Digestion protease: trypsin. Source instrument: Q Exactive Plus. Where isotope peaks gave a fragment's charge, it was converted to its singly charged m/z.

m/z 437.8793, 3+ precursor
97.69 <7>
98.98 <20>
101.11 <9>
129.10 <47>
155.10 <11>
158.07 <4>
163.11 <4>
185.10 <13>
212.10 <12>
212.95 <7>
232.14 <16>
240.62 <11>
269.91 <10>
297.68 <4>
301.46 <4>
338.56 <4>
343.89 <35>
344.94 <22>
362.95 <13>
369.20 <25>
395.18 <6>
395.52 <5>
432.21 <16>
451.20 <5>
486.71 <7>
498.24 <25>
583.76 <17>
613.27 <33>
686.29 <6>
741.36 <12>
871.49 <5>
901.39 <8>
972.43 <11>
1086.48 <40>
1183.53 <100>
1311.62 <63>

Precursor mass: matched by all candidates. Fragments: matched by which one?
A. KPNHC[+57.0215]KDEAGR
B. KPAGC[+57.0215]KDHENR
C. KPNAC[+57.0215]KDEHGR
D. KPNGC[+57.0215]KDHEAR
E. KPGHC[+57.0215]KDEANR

KPNAC[+57.0215]KDEHGR, labeled C.

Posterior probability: 99%
Identified fragments: a1 (101.11) | y3++ (185.10) | internal-PN (212.10) | y2 (232.14) | y4-H2O++ (240.62) | y3 (369.20) | y10+++ (395.18) | precursor-NH3+++ (432.21) | y7++ (451.20) | y8++ (486.71) | y4 (498.24) | y10-NH3++ (583.76) | y5 (613.27) | y6 (741.36) | y7 (901.39) | y8 (972.43) | y9 (1086.48) | y10 (1183.53) | precursor (1311.62)